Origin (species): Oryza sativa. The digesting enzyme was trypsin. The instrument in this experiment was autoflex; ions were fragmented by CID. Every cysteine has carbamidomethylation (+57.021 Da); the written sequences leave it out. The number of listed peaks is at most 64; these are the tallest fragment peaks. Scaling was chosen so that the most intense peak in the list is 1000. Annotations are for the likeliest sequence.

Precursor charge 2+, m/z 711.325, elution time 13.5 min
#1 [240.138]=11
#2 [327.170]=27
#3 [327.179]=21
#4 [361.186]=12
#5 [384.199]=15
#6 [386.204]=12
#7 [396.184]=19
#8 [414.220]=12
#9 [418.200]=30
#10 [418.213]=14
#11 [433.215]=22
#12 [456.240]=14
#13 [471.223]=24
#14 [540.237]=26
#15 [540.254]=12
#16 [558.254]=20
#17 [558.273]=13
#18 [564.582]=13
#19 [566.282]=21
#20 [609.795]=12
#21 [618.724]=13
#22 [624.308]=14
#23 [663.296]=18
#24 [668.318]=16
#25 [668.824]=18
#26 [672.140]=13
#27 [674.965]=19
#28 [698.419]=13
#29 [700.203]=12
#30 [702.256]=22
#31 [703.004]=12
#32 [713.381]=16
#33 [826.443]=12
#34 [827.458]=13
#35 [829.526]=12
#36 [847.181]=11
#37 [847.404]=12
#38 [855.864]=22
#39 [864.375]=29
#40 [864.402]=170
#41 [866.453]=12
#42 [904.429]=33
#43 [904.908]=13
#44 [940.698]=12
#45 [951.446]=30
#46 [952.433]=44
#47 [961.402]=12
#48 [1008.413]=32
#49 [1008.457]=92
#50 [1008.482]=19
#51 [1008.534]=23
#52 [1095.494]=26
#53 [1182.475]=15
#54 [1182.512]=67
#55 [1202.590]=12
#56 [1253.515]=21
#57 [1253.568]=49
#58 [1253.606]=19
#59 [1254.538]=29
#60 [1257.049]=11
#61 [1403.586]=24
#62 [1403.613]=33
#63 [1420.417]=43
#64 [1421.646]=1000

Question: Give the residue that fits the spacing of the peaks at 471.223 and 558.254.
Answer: The match is serine (S): gap 87.031, residue mass 87.032.

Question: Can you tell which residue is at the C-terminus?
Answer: Arginine, written R.

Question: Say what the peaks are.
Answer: precursor = 1421.65, y7 = 864.40, y9 = 1008.46, y11 = 1182.51, y12 = 1253.57, y8 = 951.45, y4 = 418.20, b4 = 327.17, b7-H2O = 540.24, y10 = 1095.49, b6 = 471.22, b7 = 558.25, b5-H2O = 396.18, y3 = 361.19, b3 = 240.14

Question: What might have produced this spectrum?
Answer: PAASSGSPWYGADR
Chance of being right: 99%
Other contenders: none found

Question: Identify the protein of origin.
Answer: Chlorophyll a-b binding protein 1, chloroplastic (CAB1R, P12330), residues 41 to 54; it is shared, with other genes numbering 1.

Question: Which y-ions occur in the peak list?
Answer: y3, y4, y7, y8, y9, y10, y11 and y12.

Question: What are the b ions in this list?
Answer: b3, b4, b6 and b7.

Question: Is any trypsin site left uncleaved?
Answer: None were missed.